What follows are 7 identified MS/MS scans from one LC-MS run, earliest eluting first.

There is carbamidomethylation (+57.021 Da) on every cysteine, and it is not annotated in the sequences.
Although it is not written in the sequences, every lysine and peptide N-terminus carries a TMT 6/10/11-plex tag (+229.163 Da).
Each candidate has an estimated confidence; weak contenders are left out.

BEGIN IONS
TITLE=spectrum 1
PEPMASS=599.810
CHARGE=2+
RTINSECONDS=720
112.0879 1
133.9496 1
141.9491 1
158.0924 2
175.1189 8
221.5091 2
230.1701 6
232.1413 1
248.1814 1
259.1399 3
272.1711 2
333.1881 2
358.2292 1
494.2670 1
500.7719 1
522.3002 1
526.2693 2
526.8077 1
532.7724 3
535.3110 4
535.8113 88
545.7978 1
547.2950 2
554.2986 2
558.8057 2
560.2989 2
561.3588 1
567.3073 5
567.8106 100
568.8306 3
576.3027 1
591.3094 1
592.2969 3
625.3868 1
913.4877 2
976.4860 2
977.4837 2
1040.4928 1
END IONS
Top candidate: GAAM[Oxidation]LSM[Oxidation]TR (confidence 90%)
PTMs: oxidation on M4 and oxidation on M7
Observed mass: 1197.605 Da
Ion assignments:
- 112.0879: imm R-NH3
- 158.0924: y(1)-NH3
- 175.1189: y(1)
- 230.1701: intact tag
- 259.1399: y(2)-NH3
- 358.2292: b(2)
- 567.8106: precursor-CH4SO²⁺
- 576.3027: b(4)
- 625.3868: b(5)-CH4SO

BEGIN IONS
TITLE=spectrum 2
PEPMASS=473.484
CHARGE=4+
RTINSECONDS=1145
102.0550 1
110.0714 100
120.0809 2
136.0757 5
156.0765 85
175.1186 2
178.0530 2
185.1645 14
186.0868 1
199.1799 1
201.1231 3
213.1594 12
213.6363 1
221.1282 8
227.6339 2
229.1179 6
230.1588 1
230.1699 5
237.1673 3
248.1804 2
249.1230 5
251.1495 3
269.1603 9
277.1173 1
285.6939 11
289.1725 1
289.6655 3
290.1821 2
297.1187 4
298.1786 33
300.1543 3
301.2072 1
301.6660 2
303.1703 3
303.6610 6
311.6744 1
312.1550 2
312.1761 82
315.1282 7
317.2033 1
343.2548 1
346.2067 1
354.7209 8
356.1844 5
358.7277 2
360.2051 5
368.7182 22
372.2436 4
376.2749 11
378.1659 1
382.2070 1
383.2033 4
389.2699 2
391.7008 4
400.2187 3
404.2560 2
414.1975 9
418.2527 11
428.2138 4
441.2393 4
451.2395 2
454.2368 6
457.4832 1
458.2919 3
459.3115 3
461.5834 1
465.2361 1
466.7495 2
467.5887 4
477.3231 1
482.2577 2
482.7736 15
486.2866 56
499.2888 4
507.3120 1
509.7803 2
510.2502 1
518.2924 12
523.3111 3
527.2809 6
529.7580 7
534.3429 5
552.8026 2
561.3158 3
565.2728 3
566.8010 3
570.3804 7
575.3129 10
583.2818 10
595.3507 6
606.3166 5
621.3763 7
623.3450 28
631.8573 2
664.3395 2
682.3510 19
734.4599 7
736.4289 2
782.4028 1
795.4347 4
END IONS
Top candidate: SHEQAFEYM[Oxidation]M[Oxidation]K (confidence 99%)
PTMs: oxidation on M9 and oxidation on M10
From protein: Enolase (eno, A0A6P1ZJP1)
Protein positions: 214-224
Observed mass: 1889.907 Da
Ion assignments:
- 102.0550: imm E
- 110.0714: imm H
- 120.0809: imm F
- 136.0757: imm Y
- 227.6339: b(2)²⁺
- 230.1699: intact tag
- 317.2033: b(1)
- 356.1844: b(4)²⁺
- 376.2749: y(1)
- 391.7008: b(5)²⁺
- 457.4832: precursor-CH4SO⁴⁺
- 459.3115: y(2)-CH4SO
- 465.2361: b(6)²⁺
- 523.3111: y(2)
- 529.7580: b(7)²⁺
- 782.4028: b(5)

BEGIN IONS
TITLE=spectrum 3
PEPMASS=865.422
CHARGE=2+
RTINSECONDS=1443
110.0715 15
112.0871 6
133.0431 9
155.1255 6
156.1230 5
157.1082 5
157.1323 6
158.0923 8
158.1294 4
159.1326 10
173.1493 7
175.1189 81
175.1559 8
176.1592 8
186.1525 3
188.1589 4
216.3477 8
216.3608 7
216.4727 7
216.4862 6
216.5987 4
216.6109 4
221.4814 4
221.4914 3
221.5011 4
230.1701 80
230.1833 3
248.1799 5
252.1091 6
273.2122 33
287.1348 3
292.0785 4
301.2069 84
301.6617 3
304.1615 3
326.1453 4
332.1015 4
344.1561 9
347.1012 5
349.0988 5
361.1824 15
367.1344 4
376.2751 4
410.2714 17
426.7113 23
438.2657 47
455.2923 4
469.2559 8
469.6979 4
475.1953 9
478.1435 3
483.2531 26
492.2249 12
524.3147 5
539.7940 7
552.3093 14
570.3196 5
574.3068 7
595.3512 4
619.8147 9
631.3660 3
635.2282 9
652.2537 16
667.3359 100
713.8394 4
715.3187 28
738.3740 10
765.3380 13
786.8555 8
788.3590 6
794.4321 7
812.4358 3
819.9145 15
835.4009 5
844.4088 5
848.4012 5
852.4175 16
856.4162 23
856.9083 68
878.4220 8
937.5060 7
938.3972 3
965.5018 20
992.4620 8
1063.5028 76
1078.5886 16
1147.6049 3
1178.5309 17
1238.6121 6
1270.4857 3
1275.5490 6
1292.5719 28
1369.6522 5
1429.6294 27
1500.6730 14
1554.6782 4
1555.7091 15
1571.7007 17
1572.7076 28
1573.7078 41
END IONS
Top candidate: AHNDANILCMGER (confidence 99%)
PTMs: only the fixed ones
From protein: Ribose 5-phosphate isomerase B (rpiB, A0A6P1ZMN2)
Protein positions: 104-116
Observed mass: 1728.829 Da
Ion assignments:
- 110.0715: imm H
- 112.0871: imm R-NH3
- 133.0431: imm C(cam)
- 157.1082: y(1)-H2O
- 158.0923: y(1)-NH3
- 175.1189: y(1)
- 230.1701: intact tag
- 252.1091: int(HN)
- 273.2122: a(1)
- 287.1348: y(2)-NH3
- 292.0785: int(CM)
- 301.2069: b(1)
- 304.1615: y(2)
- 344.1561: y(3)-NH3
- 349.0988: int(CMG)
- 361.1824: y(3)
- 367.1344: int(HND)
- 410.2714: a(2)
- 426.7113: b(6)²⁺
- 438.2657: b(2)
- 475.1953: y(4)-NH3
- 478.1435: int(CMGE)
- 483.2531: b(7)²⁺
- 492.2249: y(4)
- 524.3147: a(3)
- 539.7940: b(8)²⁺
- 552.3093: b(3)
- 619.8147: b(9)²⁺
- 635.2282: y(5)-NH3
- 652.2537: y(5)
- 667.3359: b(4)
- 713.8394: b(11)²⁺
- 715.3187: y(12)²⁺
- 738.3740: b(5)
- 765.3380: y(6)
- 852.4175: b(6)
- 856.4162: precursor-H2O²⁺
- 856.9083: precursor-NH3²⁺
- 878.4220: y(7)
- 937.5060: a(7)
- 965.5018: b(7)
- 992.4620: y(8)
- 1063.5028: y(9)
- 1078.5886: b(8)
- 1178.5309: y(10)
- 1238.6121: b(9)
- 1275.5490: y(11)-NH3
- 1292.5719: y(11)
- 1369.6522: b(10)
- 1429.6294: y(12)
- 1555.7091: b(12)

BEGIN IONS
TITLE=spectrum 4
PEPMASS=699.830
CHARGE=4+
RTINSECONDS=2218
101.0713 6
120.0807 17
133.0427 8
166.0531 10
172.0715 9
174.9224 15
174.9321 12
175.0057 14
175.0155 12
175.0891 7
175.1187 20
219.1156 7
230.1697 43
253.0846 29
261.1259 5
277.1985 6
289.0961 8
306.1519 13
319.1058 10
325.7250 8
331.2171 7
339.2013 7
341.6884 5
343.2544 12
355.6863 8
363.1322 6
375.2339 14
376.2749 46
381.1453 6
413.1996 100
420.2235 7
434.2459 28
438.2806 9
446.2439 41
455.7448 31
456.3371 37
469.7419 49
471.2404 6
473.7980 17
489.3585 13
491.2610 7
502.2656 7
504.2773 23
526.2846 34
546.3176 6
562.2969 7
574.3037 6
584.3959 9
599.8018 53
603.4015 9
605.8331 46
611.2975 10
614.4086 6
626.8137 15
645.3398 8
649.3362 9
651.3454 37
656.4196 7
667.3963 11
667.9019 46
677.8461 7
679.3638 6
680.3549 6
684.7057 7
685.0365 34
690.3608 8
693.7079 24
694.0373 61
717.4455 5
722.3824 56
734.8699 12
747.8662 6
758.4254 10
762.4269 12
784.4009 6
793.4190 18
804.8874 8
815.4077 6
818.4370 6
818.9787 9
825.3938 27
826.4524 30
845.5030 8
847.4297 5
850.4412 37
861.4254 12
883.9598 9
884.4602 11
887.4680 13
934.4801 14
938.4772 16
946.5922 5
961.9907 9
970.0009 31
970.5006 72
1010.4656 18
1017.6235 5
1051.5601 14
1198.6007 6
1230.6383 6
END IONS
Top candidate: EHDVDILM[Oxidation]VGGGM[Oxidation]GNCGAAFETVR (confidence 99%)
PTMs: oxidation on M8 and oxidation on M13
From protein: Adenylyl-sulfate reductase subunit alpha (DQK91_00230, A0A6P1ZPA3)
Protein positions: 22-45
Observed mass: 2795.291 Da
Ion assignments:
- 120.0807: imm F
- 133.0427: imm C(cam)
- 172.0715: int(GGG)
- 175.1187: y(1)
- 230.1697: intact tag
- 289.0961: int(CGA)
- 306.1519: b(3)²⁺
- 319.1058: int(M[Oxidation]GN)
- 331.2171: a(1)
- 355.6863: b(4)²⁺
- 375.2339: y(3)
- 413.1996: b(5)²⁺
- 469.7419: b(6)²⁺
- 504.2773: y(4)
- 526.2846: b(7)²⁺
- 599.8018: b(8)²⁺
- 611.2975: b(3)
- 649.3362: b(9)²⁺
- 651.3454: y(5)
- 677.8461: b(10)²⁺
- 722.3824: y(6)
- 734.8699: b(12)²⁺
- 793.4190: y(7)
- 825.3938: b(5)
- 850.4412: y(8)
- 938.4772: b(6)
- 1010.4656: y(9)
- 1051.5601: b(7)
- 1198.6007: b(8)

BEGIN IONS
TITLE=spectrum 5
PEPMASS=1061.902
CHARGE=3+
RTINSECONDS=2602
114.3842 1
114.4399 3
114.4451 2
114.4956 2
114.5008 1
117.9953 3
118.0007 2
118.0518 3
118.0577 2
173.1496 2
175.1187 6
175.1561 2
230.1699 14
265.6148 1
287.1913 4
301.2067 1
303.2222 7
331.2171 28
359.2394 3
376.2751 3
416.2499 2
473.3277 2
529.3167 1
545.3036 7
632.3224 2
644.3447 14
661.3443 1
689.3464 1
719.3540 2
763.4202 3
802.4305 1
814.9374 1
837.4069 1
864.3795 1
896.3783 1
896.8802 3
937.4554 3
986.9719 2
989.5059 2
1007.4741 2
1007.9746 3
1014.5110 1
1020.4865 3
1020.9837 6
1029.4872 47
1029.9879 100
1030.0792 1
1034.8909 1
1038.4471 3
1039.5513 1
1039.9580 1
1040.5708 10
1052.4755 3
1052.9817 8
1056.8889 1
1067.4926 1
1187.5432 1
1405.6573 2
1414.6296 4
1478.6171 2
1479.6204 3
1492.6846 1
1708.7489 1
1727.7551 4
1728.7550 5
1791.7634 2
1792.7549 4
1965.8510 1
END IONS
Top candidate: AAGMELPDKQEWYVQTGQGM[Oxidation]LK (confidence 90%)
PTMs: oxidation on M20
From protein: Tungsten ABC transporter substrate-binding protein (DQK91_04890, A0A6P1ZKL6)
Protein positions: 157-178
Observed mass: 3182.684 Da
Ion assignments:
- 230.1699: intact tag
- 301.2067: b(1)
- 376.2751: y(1)
- 545.3036: y(8)-H2O²⁺
- 689.3464: b(5)
- 802.4305: b(6)
- 814.9374: b(11)²⁺
- 989.5059: b(13)²⁺
- 1014.5110: b(8)

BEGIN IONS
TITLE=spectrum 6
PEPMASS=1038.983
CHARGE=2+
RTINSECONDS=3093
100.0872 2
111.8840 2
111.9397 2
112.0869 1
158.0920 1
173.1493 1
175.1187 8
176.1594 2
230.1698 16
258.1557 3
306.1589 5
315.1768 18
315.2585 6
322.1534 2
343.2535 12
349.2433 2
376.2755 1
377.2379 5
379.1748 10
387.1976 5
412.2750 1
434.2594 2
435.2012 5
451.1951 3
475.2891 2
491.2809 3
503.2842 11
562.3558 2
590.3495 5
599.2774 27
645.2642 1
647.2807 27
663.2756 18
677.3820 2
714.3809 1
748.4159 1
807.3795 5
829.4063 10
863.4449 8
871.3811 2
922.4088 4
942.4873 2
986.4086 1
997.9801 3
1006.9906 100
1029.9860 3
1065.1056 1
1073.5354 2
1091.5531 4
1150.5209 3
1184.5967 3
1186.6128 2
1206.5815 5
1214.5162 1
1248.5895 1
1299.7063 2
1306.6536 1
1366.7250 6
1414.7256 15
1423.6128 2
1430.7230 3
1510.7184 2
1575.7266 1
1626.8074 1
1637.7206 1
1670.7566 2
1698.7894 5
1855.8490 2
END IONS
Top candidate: FGGVSADLDDVFMDGM[Oxidation]R (confidence 98%)
PTMs: oxidation on M16
From protein: NADH-quinone oxidoreductase subunit D (nuoD, A0ABX6NP24)
Protein positions: 193-209
Observed mass: 2075.951 Da
Ion assignments:
- 112.0869: imm R-NH3
- 158.0920: y(1)-NH3
- 175.1187: y(1)
- 230.1698: intact tag
- 258.1557: y(2)-CH4SO
- 315.1768: y(3)-CH4SO
- 322.1534: y(2)
- 349.2433: a(1)
- 377.2379: b(1)
- 379.1748: y(3)
- 434.2594: b(2)
- 491.2809: b(3)
- 562.3558: a(4)
- 590.3495: b(4)
- 677.3820: b(5)
- 748.4159: b(6)
- 807.3795: y(7)-CH4SO
- 863.4449: b(7)
- 871.3811: y(7)
- 922.4088: y(8)-CH4SO
- 986.4086: y(8)
- 1073.5354: b(9)-H2O
- 1091.5531: b(9)
- 1150.5209: y(10)-CH4SO
- 1206.5815: b(10)
- 1214.5162: y(10)
- 1423.6128: y(13)-CH4SO
- 1698.7894: b(14)

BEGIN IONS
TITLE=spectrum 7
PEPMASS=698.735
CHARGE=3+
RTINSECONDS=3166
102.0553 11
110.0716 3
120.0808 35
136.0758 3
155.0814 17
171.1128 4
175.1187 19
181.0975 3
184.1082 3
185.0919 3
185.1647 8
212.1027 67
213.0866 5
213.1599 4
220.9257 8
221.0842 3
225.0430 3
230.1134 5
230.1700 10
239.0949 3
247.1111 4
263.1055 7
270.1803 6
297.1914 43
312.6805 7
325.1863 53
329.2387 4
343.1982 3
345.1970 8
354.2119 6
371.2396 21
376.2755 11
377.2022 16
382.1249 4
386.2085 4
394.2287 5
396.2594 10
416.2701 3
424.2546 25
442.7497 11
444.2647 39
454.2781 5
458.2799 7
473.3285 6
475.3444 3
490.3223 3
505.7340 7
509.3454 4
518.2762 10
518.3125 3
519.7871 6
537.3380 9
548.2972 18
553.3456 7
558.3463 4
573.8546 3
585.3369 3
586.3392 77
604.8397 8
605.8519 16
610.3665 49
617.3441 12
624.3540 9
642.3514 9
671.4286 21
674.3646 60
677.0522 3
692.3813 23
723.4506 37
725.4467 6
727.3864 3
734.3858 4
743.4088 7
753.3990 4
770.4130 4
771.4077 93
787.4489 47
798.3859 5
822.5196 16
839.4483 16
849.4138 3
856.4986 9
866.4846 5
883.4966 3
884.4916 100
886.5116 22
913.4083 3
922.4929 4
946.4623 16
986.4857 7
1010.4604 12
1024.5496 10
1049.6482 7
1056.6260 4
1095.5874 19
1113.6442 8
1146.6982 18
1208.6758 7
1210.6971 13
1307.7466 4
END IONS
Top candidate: DVPTELPGGLVLGVM[Oxidation]PVR (confidence 99%)
PTMs: oxidation on M15
From protein: Porphobilinogen deaminase (hemC, A0A6P1ZGP4)
Protein positions: 82-99
Observed mass: 2093.183 Da
Ion assignments:
- 102.0553: imm E
- 175.1187: y(1)
- 212.1027: int(PGG)
- 230.1700: intact tag
- 270.1803: int(GLV)
- 325.1863: int(LPGG)
- 345.1970: b(1)
- 354.2119: y(3)-NH3
- 371.2396: y(3)
- 394.2287: y(7)²⁺
- 416.2701: a(2)
- 424.2546: int(PGGLV)
- 444.2647: b(2)
- 454.2781: y(4)-CH4SO
- 518.2762: y(4)
- 537.3380: int(PGGLVL)
- 553.3456: y(5)-CH4SO
- 573.8546: y(12)-CH4SO²⁺
- 605.8519: y(12)²⁺
- 610.3665: y(6)-CH4SO
- 617.3441: y(5)
- 624.3540: b(4)-H2O
- 674.3646: y(6)
- 723.4506: y(7)-CH4SO
- 743.4088: a(5)
- 753.3990: b(5)-H2O
- 771.4077: b(5)
- 787.4489: y(7)
- 822.5196: y(8)-CH4SO
- 856.4986: a(6)
- 866.4846: b(6)-H2O
- 884.4916: b(6)
- 886.5116: y(8)
- 1049.6482: y(11)-CH4SO
- 1056.6260: y(10)
- 1095.5874: b(9)
- 1113.6442: y(11)
- 1146.6982: y(12)-CH4SO
- 1208.6758: b(10)
- 1210.6971: y(12)
- 1307.7466: b(11)
Likely also present: AYIDFM[Oxidation]VPDTDLM[Oxidation]FR/3 at m/z 699.01, with b(4) 692.3813, y(6) 798.3859, b(5) 839.4483, y(7) 913.4083, b(6) 986.4857, y(8) 1010.4604

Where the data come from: Sample source (organism): Oceanidesulfovibrio marinus. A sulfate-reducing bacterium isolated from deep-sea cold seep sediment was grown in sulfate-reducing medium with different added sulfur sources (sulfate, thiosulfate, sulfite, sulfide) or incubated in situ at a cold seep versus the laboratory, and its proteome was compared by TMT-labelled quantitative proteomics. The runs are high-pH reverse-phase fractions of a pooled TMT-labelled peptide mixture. The sample: run type: fraction series; strain: CS1; material: cells. Digestion protease: trypsin. Instrument: Q Exactive Plus, HCD.